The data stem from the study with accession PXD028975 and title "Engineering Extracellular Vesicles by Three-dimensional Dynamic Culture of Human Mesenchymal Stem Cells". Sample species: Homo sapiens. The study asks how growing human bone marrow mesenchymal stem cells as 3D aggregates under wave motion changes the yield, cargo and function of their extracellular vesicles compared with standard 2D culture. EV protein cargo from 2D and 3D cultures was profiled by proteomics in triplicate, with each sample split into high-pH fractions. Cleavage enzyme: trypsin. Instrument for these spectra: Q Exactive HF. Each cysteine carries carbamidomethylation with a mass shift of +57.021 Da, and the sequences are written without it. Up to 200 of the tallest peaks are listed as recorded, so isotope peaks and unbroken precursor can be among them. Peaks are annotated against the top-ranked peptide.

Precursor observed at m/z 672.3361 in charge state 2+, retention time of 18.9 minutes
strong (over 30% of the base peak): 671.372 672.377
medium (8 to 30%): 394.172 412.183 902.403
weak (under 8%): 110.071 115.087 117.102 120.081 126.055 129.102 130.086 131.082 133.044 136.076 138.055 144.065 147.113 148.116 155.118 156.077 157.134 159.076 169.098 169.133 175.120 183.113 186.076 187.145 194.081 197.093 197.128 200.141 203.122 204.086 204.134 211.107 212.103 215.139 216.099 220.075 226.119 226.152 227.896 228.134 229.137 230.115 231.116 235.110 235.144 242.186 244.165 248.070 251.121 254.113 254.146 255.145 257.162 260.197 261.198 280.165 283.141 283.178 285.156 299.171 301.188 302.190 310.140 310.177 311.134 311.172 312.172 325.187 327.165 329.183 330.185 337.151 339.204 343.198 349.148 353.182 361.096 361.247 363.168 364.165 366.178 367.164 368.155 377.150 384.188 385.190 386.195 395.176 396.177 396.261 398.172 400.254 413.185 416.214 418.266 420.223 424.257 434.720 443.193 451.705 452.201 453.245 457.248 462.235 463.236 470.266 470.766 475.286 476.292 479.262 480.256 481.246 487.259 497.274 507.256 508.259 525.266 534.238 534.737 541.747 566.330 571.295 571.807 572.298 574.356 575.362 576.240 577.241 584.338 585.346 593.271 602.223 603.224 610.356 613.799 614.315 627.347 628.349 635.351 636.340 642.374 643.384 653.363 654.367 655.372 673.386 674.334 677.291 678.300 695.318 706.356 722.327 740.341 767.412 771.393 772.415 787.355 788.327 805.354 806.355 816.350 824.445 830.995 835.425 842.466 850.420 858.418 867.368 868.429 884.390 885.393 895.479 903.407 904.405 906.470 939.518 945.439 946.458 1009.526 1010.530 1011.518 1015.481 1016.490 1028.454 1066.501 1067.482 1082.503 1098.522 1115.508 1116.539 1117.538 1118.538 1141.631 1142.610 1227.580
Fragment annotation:
y1-H2O: 129.102
y1-NH3: 130.086
immonium C(cam): 133.044
y1: 147.113
y1 13C: 148.116
a2: 200.141
b2-NH3: 211.107
b2: 228.134
b2 13C: 229.137
y2: 244.165
y3-H2O: 283.178
y3: 301.188
y3 13C: 302.190
b3-H2O: 311.172
internal-QTL-H2O: 325.187
internal-PQT: 327.165
b3: 329.183
b3 13C: 330.185
internal-LPQ: 339.204
internal-QTL: 343.198
y7-H2O 2+: 394.172
y4: 416.214
b4-H2O: 424.257
y8-NH3 2+: 443.193
y8 2+: 451.705
y5: 576.240
y5 13C: 577.241
internal-PQTCD: 602.223
internal-PQTCD 13C: 603.224
y11-H2O 2+: 613.799
y6: 677.291
y6 13C: 678.300
y7-NH3: 788.327
y7: 805.354
y7 13C: 806.355
y8-H2O: 884.390
y8-H2O 13C: 885.393
y8: 902.403
y8 13C: 903.407
y8 13C2: 904.405
y9: 1015.481
y9 13C: 1016.490
b10-H2O: 1082.503
y10-H2O: 1098.522
y10: 1116.539
y10 13C: 1117.538
y10 13C2: 1118.538
y11-NH3: 1227.580
Sequence: VQTLPQTCDGPK
Confidence in the match: secure
Lower-ranked matches: n/a
Calculated monoisotopic mass: 1342.6551 Da | Explained intensity: 25% | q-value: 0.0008 | Measured neutral mass: 1342.658 Da | Cleavage: one end was not made by the enzyme | Residues the ladder does not order: V1-Q2